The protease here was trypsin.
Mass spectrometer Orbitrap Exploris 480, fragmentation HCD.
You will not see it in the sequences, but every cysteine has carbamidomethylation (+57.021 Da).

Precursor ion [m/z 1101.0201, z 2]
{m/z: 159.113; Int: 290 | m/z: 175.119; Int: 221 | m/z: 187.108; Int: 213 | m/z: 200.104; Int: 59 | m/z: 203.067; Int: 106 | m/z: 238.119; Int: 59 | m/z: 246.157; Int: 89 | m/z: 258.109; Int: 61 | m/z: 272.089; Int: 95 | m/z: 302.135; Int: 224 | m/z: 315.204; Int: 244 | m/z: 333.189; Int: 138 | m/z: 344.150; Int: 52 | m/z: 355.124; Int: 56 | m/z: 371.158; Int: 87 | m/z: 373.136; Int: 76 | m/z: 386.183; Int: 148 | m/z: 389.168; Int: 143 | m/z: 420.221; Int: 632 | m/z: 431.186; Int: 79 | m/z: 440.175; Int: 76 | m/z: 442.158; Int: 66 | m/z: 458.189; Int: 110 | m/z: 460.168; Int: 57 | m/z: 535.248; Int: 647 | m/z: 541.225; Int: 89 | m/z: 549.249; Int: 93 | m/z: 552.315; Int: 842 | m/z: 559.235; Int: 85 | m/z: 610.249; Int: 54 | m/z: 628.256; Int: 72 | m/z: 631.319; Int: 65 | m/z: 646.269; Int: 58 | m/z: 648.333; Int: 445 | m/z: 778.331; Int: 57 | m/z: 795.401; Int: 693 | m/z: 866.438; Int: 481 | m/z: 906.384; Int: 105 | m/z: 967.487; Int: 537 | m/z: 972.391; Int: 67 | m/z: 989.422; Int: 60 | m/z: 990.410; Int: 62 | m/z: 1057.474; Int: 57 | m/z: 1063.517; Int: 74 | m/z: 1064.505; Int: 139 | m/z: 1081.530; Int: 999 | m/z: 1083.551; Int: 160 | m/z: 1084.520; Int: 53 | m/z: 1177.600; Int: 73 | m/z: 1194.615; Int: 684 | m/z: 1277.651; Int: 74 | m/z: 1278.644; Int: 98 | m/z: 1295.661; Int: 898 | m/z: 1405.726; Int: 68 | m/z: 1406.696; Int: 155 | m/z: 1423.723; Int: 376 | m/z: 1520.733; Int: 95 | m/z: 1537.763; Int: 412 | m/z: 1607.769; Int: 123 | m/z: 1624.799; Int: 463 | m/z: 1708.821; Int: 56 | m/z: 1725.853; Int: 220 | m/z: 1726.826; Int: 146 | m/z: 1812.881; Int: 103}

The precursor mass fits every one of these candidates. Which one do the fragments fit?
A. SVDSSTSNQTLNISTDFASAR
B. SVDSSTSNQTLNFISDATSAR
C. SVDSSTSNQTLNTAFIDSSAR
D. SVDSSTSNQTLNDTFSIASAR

C, i.e. SVDSSTSNQTLNTAFIDSSAR. Per candidate, the matched b and y ions number 18 for A, 18 for B, 22 for C and 18 for D.

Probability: 99%
Labelled peaks: [(159.113, "a2"), (175.119, "y1"), (187.108, "b2"), (203.067, "internal DS"), (246.157, "y2"), (302.135, "b3"), (333.189, "y3"), (371.158, "b4-H2O"), (389.168, "b4"), (420.221, "y4"), (431.186, "internal TSNQ"), (458.189, "b5-H2O"), (535.248, "y5"), (559.235, "b6-H2O"), (646.269, "b7-H2O"), (648.333, "y6"), (778.331, "b8"), (795.401, "y7"), (866.438, "y8"), (906.384, "b9"), (967.487, "y9"), (989.422, "b10-H2O"), (990.410, "b10-NH3"), (1063.517, "y10-H2O"), (1064.505, "y10-NH3"), (1081.530, "y10"), (1194.615, "y11"), (1277.651, "y12-H2O"), (1278.644, "y12-NH3"), (1295.661, "y12"), (1406.696, "y13-NH3"), (1423.723, "y13"), (1520.733, "y14-NH3"), (1537.763, "y14"), (1607.769, "y15-NH3"), (1624.799, "y15"), (1708.821, "y16-NH3"), (1725.853, "y16"), (1812.881, "y17")]